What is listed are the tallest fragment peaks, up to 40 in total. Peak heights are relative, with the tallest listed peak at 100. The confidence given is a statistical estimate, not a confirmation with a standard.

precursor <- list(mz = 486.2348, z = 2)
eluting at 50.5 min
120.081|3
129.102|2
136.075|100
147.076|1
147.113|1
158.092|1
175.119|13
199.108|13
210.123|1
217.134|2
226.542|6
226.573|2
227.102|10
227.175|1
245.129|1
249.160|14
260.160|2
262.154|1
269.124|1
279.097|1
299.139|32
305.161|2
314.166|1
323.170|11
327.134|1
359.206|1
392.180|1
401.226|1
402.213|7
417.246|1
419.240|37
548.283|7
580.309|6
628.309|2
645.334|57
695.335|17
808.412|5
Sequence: YYPEPFR
Reliability: confident, 99%
Formula: C48H62N10O12
Monoisotopic mass: 970.4549 Da
Error: +0.2 ppm
Share of listed intensity explained: 82%
Bonds covered: 4 of 6
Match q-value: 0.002
Species: Fervidobacterium changbaicum
Precursor neutral mass: 970.455 Da
Identified fragments: 120.081 imm. F; 136.075 imm. Y; 158.092 y1-NH3; 175.119 y1; 199.108 int. PE-CO; 217.134 int. PF-CO; 227.102 int. PE; 245.129 int. PF; 299.139 a2; 305.161 y2-NH3; 314.166 y5-H2O^2+; 323.170 y5^2+; 327.134 b2; 401.226 y3-H2O; 402.213 y3-NH3; 419.240 y3; 548.283 y4; 628.309 y5-NH3; 645.334 y5

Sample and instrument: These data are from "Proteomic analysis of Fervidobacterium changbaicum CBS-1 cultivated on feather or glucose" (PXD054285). Species of origin: Fervidobacterium changbaicum. Sample details: strain: CBS-1; genome: CP026721. Digest: trypsin. What were the spectra measured on? Orbitrap Exploris 480.